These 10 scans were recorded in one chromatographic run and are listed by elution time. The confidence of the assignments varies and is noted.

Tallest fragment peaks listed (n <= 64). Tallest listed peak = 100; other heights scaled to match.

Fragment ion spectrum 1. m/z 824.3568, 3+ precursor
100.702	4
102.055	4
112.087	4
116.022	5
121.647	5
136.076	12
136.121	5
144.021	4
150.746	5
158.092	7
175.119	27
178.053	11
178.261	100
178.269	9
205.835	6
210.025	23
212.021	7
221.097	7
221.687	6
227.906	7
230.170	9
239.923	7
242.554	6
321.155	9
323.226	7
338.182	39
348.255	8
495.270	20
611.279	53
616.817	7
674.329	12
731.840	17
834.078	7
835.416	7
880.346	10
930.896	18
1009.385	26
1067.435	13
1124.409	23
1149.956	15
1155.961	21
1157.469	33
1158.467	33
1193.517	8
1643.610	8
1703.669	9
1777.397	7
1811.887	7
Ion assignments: y1+ (175.119) | y2+ (338.182) | y5+ (611.279) | y8+ (880.346) | y9+ (1009.385) | y10+ (1124.409) | b6++ (495.270) | b8++ (616.817) | b9++ (674.329) | b10++ (731.840) | b14++ (930.896) | b17++ (1067.435) | y1-NH3+ (158.092) | y2-NH3+ (321.155) | immonium E (102.055) | immonium R-NH3 (112.087) | immonium Y (136.076)
Suggested sequence: [TMTpro]-VQGREDENDDED[Dehydrated]GDSGEYR (speculative, 20%); else [TMTpro]-VQGREDENDDEDGD[Dehydrated]SGEYR (speculative, 20%)

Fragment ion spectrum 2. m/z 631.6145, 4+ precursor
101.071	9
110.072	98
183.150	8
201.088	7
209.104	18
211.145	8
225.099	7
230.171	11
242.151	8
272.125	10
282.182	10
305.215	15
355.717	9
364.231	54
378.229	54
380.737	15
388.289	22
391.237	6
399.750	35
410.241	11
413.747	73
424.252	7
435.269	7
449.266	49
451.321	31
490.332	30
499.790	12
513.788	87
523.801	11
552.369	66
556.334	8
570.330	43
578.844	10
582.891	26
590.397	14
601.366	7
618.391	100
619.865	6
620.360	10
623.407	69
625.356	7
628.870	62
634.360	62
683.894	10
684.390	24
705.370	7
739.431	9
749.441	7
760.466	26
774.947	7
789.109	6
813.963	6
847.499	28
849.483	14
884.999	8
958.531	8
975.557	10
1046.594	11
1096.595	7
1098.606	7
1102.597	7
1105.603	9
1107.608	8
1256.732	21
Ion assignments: y1+ (451.321) | y2+ (552.369) | y3+ (623.407) | y4+ (760.466) | y4++ (380.737) | y5+ (847.499) | y5++ (424.252) | y6+ (975.557) | y7+ (1046.594) | y7++ (523.801) | y9+ (1256.732) | y9++ (628.870) | y11++ (749.441) | y12++ (813.963) | y13++ (849.483) | y14++ (884.999) | b2+ (490.332) | b3+ (618.391) | b4++ (378.229) | b5++ (413.747) | b6++ (449.266) | b7++ (513.788) | b8++ (570.330) | b9++ (634.360) | b11++ (739.431) | b12++ (774.947) | y6-NH3+ (958.531) | y9-H2O++ (619.865) | y9-NH3++ (620.360) | y10-H2O++ (683.894) | y10-NH3++ (684.390) | b3-NH3+ (601.366) | b9-H2O++ (625.356) | a3+ (590.397) | int(PL-CO) (183.150) | int(AE) (201.088) | int(HA) (209.104) | int(PL) (211.145) | int(SH) (225.099) | int(IQ) (242.151) | int(AAE) (272.125) | int(PLA) (282.182) | int(QPLA) (410.241) | immonium Q (101.071) | immonium H (110.072) | cleaved tag (305.215)
Suggested sequence: [TMTpro]-KGQHAAEIQPLAQSHATK[TMTpro] (good, 90%); else K[TMTpro]GQHAAEIQPLAQSHATK[TMTpro] (speculative, 10%)
Theoretical neutral mass: 2522.4214 Da

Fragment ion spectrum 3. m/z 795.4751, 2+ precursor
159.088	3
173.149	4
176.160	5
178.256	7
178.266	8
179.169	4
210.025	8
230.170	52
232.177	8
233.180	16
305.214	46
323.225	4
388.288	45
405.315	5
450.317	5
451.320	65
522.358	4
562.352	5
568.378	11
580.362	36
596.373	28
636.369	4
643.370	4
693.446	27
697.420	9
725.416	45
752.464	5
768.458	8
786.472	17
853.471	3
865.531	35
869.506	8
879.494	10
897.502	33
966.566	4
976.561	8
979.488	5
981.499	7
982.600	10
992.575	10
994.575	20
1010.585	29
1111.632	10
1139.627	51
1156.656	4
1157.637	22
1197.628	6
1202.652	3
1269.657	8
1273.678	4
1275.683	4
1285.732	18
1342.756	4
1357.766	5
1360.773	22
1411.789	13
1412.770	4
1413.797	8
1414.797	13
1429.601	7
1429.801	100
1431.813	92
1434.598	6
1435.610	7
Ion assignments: y1+ (451.320) | y2+ (580.362) | y3+ (693.446) | y5+ (865.531) | y6+ (994.575) | y7+ (1157.637) | b2+ (596.373) | b3+ (725.416) | b5+ (897.502) | b6+ (1010.585) | b7+ (1139.627) | y2-H2O+ (562.352) | y6-H2O+ (976.561) | b5-H2O+ (879.494) | b6-H2O+ (992.575) | a1+ (405.315) | a2+ (568.378) | a3+ (697.420) | a5+ (869.506) | a7+ (1111.632) | p-H2O++ (786.472) | cleaved tag (305.214)
Suggested sequence: K[TMTpro]YEATLEK[TMTpro] (fair, 70%); else [TMTpro]-KYEATLEK[TMTpro] (speculative, 10%)

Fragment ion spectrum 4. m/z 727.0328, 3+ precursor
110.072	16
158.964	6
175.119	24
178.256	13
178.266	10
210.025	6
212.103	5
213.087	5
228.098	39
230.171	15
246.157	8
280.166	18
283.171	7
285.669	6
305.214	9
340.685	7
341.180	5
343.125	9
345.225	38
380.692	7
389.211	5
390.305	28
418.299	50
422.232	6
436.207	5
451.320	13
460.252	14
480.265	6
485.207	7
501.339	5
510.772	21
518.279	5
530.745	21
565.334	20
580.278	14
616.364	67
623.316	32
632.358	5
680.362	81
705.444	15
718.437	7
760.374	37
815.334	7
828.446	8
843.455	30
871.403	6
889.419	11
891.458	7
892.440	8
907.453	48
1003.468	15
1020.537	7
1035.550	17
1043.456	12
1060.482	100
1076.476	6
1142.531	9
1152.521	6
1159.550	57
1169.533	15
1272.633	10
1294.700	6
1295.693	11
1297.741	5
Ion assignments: y1+ (175.119) | y2+ (246.157) | y3+ (345.225) | y4+ (460.252) | y5+ (623.316) | y6+ (760.374) | y6++ (380.692) | y7+ (889.419) | y8+ (1003.468) | y9+ (1060.482) | y9++ (530.745) | y10+ (1159.550) | y10++ (580.278) | y11+ (1272.633) | b1+ (418.299) | b2+ (565.334) | b3+ (680.362) | b5+ (907.453) | b6+ (1020.537) | y7-H2O+ (871.403) | y7-H2O++ (436.207) | y9-NH3+ (1043.456) | y10-NH3+ (1142.531) | b2-CH4SO+ (501.339) | b3-CH4SO+ (616.364) | b5-CH4SO+ (843.455) | a1+ (390.305) | int(P[Oxidation]N) (228.098) | int(P[Oxidation]NI) (341.180) | int(DP[Oxidation]N) (343.125) | immonium H (110.072) | cleaved tag (305.214)
Suggested sequence: [TMTpro]-IM[Oxidation]DP[Oxidation]NIVGNEHYDVAR (fair, 65%)

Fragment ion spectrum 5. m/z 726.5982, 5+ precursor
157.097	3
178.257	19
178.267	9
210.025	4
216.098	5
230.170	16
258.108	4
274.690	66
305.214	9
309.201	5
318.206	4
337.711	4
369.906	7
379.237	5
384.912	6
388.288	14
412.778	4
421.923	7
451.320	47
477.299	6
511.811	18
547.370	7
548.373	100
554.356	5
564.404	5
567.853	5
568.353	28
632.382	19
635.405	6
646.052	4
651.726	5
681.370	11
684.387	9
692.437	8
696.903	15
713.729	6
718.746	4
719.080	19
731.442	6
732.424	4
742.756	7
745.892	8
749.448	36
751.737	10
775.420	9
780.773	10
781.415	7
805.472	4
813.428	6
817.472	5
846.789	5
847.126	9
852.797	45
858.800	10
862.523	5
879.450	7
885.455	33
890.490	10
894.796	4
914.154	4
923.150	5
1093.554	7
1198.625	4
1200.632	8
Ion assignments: y1+ (451.320) | y2+ (548.373) | y2++ (274.690) | y3+ (635.405) | y3++ (318.206) | y5+ (749.448) | y16+++ (713.729) | b2++ (412.778) | b3++ (477.299) | b6++ (681.370) | b7++ (745.892) | b8++ (781.415) | b10+++ (684.387) | b12+++ (751.737) | b13+++ (775.420) | b14+++ (813.428) | b16+++ (885.455) | b17+++ (923.150) | y3-H2O++ (309.201) | y4-H2O++ (337.711) | y5-H2O+ (731.442) | y5-NH3+ (732.424) | b4-H3PO4++ (511.811) | b5-H3PO4++ (568.353) | b6-H3PO4++ (632.382) | b7-H3PO4++ (696.903) | int(NT) (216.098) | int(QE) (258.108) | cleaved tag (305.214)
Suggested sequence: [TMTpro]-SK[TMTpro]ES[Phospho]LQEAGK[TMTpro]SDANTDLIGGSPK[TMTpro] (good, 95%)
Theoretical neutral mass: 3627.9503 Da

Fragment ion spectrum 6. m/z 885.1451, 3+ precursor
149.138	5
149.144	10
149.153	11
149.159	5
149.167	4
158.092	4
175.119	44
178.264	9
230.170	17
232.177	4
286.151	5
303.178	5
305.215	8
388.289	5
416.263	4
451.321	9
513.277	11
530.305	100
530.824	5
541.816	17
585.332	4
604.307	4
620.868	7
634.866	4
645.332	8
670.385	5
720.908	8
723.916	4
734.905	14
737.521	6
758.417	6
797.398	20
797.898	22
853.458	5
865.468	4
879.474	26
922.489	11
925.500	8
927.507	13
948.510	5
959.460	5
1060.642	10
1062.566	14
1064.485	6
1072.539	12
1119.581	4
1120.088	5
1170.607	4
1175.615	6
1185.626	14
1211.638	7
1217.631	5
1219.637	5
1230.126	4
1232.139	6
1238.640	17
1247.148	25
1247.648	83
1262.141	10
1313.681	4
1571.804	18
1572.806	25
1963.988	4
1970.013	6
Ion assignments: y1+ (175.119) | y2+ (303.178) | y3+ (416.263) | y4+ (530.305) | y5+ (645.332) | y6+ (758.417) | y9+ (1072.539) | y10+ (1185.626) | y14+ (1571.804) | b1+ (737.521) | b4++ (541.816) | b5++ (585.332) | b6++ (634.866) | b7++ (670.385) | b8++ (734.905) | b12++ (948.510) | b14++ (1062.566) | b15++ (1119.581) | y1-NH3+ (158.092) | y2-NH3+ (286.151) | y4-NH3+ (513.277) | p-NH3+++ (879.474) | cleaved tag (305.215) | b15++ M+1 (1120.088) | y14+ M+1 (1572.806)
Suggested sequence: [TMTpro]-K[TMTpro]HADSVAELGEQIDNLQR with a sodium ion in place of a proton (+21.982 Da); the site is not settled (good, 90%)

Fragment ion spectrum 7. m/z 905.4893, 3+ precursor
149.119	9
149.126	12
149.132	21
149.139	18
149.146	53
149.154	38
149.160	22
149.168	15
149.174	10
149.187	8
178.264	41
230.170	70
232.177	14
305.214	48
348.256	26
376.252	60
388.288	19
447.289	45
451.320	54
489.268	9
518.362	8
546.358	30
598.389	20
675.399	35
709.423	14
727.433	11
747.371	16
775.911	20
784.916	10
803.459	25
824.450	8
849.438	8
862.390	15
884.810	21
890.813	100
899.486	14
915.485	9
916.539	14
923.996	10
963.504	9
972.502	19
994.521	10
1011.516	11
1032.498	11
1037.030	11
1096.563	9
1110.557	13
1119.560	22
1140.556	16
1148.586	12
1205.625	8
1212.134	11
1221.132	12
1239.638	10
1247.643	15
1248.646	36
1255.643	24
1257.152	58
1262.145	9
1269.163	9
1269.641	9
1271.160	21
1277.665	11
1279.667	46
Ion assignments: y1+ (451.320) | y2+ (598.389) | y3+ (727.433) | y7++ (784.916) | y8++ (849.438) | b1+ (376.252) | b2+ (447.289) | b3+ (546.358) | b4+ (675.399) | b5+ (803.459) | b6+ (916.539) | b12++ (994.521) | y3-H2O+ (709.423) | y4-NH3+ (824.450) | y7-H2O++ (775.911) | a1+ (348.256) | a3+ (518.362) | p-H2O+++ (899.486) | cleaved tag (305.214)
Suggested sequence: [TMTpro]-AAVEQLTEEQK[TMTpro]NEFK[TMTpro] plus a calcium ion in place of two protons (+37.947 Da), site not determined (good, 90%)

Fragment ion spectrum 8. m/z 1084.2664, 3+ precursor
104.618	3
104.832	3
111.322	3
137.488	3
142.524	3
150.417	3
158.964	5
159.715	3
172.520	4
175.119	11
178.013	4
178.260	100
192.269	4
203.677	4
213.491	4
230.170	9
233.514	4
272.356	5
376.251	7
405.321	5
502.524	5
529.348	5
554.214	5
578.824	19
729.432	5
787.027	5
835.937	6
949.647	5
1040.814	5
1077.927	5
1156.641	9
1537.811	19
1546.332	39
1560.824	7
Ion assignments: y1+ (175.119) | y4+ (529.348) | y6+ (729.432) | y10+ (1156.641) | y10++ (578.824) | y16++ (835.937) | b1+ (376.251) | p-H2O+++ (1077.927)
Suggested sequence: [TMTpro]-ANLEK[TMTpro]AQSELSGAADEAARAEIQIR selected as M+1 (good, 90%)
Theoretical neutral mass: 3248.7610 Da; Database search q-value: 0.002

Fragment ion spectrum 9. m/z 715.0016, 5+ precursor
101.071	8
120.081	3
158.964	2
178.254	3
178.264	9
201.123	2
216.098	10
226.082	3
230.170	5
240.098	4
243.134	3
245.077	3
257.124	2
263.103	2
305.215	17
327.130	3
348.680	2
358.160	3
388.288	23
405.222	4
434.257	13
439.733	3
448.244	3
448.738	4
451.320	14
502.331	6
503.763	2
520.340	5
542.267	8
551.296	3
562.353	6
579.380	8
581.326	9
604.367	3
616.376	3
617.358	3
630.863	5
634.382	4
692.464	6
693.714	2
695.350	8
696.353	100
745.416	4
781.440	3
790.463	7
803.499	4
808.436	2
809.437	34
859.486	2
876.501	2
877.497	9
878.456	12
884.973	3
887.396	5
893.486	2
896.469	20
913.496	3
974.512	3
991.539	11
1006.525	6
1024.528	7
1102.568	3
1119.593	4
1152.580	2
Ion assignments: none
Suggested sequence: unknown

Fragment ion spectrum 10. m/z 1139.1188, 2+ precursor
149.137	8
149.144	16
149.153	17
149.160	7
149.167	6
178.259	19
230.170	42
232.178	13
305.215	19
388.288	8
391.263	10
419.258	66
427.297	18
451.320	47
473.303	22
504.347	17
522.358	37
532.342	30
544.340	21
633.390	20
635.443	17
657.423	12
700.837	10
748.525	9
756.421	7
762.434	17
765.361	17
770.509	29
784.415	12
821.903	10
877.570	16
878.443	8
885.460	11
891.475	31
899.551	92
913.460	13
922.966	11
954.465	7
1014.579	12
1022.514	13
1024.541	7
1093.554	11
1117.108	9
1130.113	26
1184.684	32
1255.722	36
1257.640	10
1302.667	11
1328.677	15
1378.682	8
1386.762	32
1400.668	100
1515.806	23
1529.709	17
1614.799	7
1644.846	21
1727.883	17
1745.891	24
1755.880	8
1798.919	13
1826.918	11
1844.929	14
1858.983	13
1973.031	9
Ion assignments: y1+ (451.320) | y2+ (522.358) | y3+ (635.443) | y4+ (748.525) | y5+ (877.570) | y6+ (1014.579) | y8+ (1184.684) | y9+ (1255.722) | y10+ (1386.762) | y11+ (1515.806) | y12+ (1644.846) | y13+ (1745.891) | y14+ (1858.983) | b1+ (419.258) | b2+ (532.342) | b3+ (633.390) | b4+ (762.434) | b5+ (891.475) | b6+ (1022.514) | b7+ (1093.554) | b10+ (1400.668) | b11+ (1529.709) | b13+ (1755.880) | b14+ (1826.918) | y13-H2O+ (1727.883) | a1+ (391.263) | a2+ (504.347) | a14+ (1798.919) | p-H2O++ (1130.113) | cleaved tag (305.215)
Suggested sequence: [TMTpro]-NLTEEMAGLDEIIAK[TMTpro] with a sodium ion in place of a proton (+21.982 Da); the site is not settled (good, 90%)

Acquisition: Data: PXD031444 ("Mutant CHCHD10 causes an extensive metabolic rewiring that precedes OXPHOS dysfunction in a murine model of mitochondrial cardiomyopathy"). Origin (species): Mus musculus. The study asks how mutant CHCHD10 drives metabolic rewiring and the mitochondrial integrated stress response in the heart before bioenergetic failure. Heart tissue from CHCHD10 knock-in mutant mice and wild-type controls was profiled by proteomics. Conditions of this sample: material: heart. Protein digestion was performed with trypsin. The spectra come from Orbitrap Fusion Lumos, and fragmentation was by HCD.